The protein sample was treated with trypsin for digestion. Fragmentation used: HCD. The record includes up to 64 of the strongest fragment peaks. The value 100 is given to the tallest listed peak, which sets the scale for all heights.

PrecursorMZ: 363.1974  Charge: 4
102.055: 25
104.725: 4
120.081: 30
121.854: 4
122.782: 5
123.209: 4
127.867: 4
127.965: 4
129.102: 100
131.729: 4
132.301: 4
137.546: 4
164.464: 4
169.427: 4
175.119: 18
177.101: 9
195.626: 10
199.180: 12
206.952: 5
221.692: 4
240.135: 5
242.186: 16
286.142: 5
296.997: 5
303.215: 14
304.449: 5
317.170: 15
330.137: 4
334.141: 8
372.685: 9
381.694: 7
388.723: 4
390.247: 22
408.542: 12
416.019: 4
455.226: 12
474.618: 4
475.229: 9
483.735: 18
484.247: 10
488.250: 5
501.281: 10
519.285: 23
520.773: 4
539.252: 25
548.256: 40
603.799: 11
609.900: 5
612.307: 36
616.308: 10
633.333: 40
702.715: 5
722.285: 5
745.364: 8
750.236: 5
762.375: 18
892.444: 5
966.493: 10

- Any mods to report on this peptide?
  None.

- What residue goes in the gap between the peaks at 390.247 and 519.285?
  With a residue mass of 129.043, glutamate (E) matches the gap of 129.038.

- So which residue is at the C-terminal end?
  Arginine [R].

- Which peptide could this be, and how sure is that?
  LLKEGFENESKR
Est. probability: 99%

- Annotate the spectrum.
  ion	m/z
y9(2+)	548.26
y5	633.33
y10(2+)	612.31
immonium F	120.08
immonium E	102.06
y9-18(2+)	539.25
y4	519.29
y3	390.25
y1	175.12
y8(2+)	483.74
y6	762.38
internal LK	242.19
y5(2+)	317.17
y2	303.22
y10(3+)	408.54
a2	199.18
y7(2+)	455.23
y10-17(2+)	603.80
y5-17	616.31
y3(2+)	195.63
y4-18	501.28
y6-18(2+)	372.69
y8-17(2+)	475.23
internal EGF	334.14
y6(2+)	381.69

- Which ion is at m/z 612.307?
  For m/z 612.307, the assignment is y10(2+): the last 10 residues (KEGFENESKR), charge 2+.

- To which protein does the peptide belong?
  Guanylate-binding protein 2 (GBP2, P32456), residues 558 to 569.

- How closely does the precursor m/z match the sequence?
  The m/z should be 363.1979 in theory, so the error is -1.3 ppm.

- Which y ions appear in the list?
  y1, y2, y3, y4, y5, y6, y7, y8, y9 and y10.